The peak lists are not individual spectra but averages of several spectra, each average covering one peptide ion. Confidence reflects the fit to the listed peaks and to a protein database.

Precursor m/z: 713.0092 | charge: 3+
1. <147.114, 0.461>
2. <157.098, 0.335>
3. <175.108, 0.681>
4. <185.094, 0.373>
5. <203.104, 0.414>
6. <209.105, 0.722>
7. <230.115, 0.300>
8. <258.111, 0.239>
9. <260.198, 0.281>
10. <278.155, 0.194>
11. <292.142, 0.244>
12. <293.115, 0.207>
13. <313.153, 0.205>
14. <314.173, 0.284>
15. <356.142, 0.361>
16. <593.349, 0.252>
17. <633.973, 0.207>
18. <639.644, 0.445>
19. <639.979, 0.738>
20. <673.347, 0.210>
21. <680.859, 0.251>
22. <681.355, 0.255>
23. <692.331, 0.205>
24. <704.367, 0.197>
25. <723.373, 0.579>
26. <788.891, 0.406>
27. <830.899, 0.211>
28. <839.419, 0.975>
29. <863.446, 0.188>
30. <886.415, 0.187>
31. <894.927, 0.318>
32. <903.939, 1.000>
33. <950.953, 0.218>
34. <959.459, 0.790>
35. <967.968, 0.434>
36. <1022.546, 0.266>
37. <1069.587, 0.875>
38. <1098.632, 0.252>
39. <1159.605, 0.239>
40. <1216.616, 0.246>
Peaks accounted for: 903.94 -> y15^2; 839.42 -> y14^2; 959.46 -> y16-NH3^2; 209.11 -> int. AH; 175.11 -> a2; 723.37 -> y12^2; 147.11 -> y1; 967.97 -> y16^2; 203.10 -> b2; 788.89 -> y13^2; 185.09 -> b2-H2O; 894.93 -> y15-H2O^2; 230.12 -> int. TQ; 260.20 -> y2; 1022.55 -> y8; 593.35 -> y4; 258.11 -> int. QE; 1159.61 -> y9; 830.90 -> y14-NH3^2; 313.15 -> b3-H2O
Suggested sequence: TTQETMTNAHSARDWFLK [secure]
Share of listed intensity explained: 60%
Backbone bonds with an ion: 10 of 17
From protein: Glucose-6-phosphate isomerase (pgi, P0A6T1)
Protein positions: 211-228
Residues the ladder does not order: T7-A9, S11-D14, W15-F16

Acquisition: organism=Escherichia coli. Which fragmentation method? HCD.